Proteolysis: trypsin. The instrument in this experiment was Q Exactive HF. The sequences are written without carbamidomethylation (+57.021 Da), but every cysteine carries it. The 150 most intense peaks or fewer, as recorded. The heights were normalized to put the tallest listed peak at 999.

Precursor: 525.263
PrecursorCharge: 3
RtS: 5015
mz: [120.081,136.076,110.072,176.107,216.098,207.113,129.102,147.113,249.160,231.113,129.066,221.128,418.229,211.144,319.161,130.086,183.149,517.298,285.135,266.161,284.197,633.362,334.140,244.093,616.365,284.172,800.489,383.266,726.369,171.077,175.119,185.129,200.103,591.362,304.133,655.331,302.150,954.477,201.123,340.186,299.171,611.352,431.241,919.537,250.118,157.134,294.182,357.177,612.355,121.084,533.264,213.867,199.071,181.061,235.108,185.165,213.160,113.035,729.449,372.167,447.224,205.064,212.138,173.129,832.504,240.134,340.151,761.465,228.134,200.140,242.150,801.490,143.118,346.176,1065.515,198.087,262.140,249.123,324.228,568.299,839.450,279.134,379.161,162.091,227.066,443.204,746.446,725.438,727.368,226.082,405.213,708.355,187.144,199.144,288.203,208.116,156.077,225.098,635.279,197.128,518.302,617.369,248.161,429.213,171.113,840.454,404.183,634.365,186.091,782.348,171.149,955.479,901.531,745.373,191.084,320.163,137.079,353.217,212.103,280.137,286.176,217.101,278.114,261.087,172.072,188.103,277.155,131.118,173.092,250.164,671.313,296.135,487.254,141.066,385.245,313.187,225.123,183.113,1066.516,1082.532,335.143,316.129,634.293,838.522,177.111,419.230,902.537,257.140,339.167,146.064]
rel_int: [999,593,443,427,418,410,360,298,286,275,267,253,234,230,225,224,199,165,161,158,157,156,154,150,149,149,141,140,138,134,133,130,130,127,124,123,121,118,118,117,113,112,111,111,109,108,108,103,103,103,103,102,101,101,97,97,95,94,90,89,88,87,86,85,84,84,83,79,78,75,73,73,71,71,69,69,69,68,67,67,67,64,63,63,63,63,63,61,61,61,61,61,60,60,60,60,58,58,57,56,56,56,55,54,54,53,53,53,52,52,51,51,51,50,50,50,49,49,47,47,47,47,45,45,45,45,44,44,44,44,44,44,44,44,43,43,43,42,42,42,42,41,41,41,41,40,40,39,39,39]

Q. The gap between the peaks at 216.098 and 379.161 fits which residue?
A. The peaks are 163.063 apart, matching tyrosine (Y) with residue mass 163.063.

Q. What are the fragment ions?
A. 147.113 (y1) | 284.172 (y2) | 431.241 (y3) | 568.299 (y4) | 655.331 (y5) | 726.369 (y6) | 839.450 (y7) | 954.477 (y8) | 1082.532 (y9) | 216.098 (b2) | 379.161 (b3) | 129.102 (y1-H2O) | 130.086 (y1-NH3) | 266.161 (y2-H2O) | 319.161 (y5-H2O 2+) | 708.355 (y6-H2O) | 1065.515 (y9-NH3) | 533.264 (y9-NH3 2+) | 198.087 (b2-H2O) | 199.071 (b2-NH3) | 188.103 (a2) | 296.135 (ASH internal) | 357.177 (IQD internal) | 372.167 (SHF internal) | 405.213 (YIQ internal) | 443.204 (ASHF internal) | 110.072 (H immonium) | 120.081 (F immonium) | 136.076 (Y immonium) | 121.084 (F immonium 13C) | 137.079 (Y immonium 13C) | 217.101 (b2 13C) | 727.368 (y6 13C) | 840.454 (y7 13C) | 955.479 (y8 13C) | 1066.516 (y9-NH3 13C)

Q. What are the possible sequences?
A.
1. TNYIQDLASHFHK 99%

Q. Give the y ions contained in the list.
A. y1, y2, y3, y4, y5, y6, y7, y8 and y9.

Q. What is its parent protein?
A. Arginine--tRNA ligase (GO793_02260, A0A6B0CQJ1), residues 284 to 296; number of other genes with the same peptide: 1.

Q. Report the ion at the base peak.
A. The m/z 120.081 peak is F immonium, meaning the immonium ion of phenylalanine.

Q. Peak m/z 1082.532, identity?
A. The ion y9 accounts for m/z 1082.532: the last 9 residues (QDLASHFHK), charge 1+.